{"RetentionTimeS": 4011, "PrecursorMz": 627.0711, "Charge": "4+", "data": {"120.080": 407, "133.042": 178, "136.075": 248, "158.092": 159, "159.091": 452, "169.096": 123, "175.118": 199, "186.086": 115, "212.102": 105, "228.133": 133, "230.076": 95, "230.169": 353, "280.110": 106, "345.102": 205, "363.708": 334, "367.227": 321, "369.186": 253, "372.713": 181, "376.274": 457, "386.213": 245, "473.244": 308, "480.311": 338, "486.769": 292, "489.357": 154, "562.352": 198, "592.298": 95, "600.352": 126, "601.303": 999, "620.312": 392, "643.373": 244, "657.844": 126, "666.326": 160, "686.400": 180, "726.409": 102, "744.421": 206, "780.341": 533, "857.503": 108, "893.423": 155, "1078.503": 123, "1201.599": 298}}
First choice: [+229.1629]-HLYTLDGGDIINALC[+57.0215]FSPNR, 99%
Modified residues: a TMT 6/10/11-plex tag on the N-terminus and carbamidomethylation on C15; Elemental formula: C108[13C]4H174N29[15N]O33S; Calculated monoisotopic mass: 2504.2685 Da; Intensity explained: 80%; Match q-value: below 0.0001; Protein match: Small ribosomal subunit protein RACK1 (Rack1, P68040); Protein positions: 226-245; Organism: Mus musculus; Residues whose order the peaks leave open: G7-D9, N12-A13, P18-N19
Assignments:
120.080  immonium F
133.042  immonium C(cam)
136.075  immonium Y
158.092  y1-NH3
175.118  y1
186.086  int. NA
212.102  int. PN
228.133  int. IN
230.076  int. DGG
230.169  tag ion
345.102  int. DGGD
363.708  b4-H2O++
367.227  b1
369.186  y3-NH3
372.713  b4++
386.213  y3
473.244  y4
480.311  b2
486.769  b6++
592.298  b9-H2O++
601.303  b9++
620.312  y5
643.373  b3
657.844  b10++
726.409  b4-H2O
744.421  b4
780.341  y6
857.503  b5
893.423  y7
1078.503  y9
1201.599  b9

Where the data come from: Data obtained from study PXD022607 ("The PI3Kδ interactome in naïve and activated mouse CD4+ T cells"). Source organism: Mus musculus. Conditions of this sample: material: CD4+ T cell blasts; extract: streptavidin affinity purification; mixed: p110δ-AviTag vs control pull-down, unstimulated vs TCR-stimulated. The enzyme used for digestion was trypsin. MS instrument: Q Exactive Plus | fragmentation: HCD.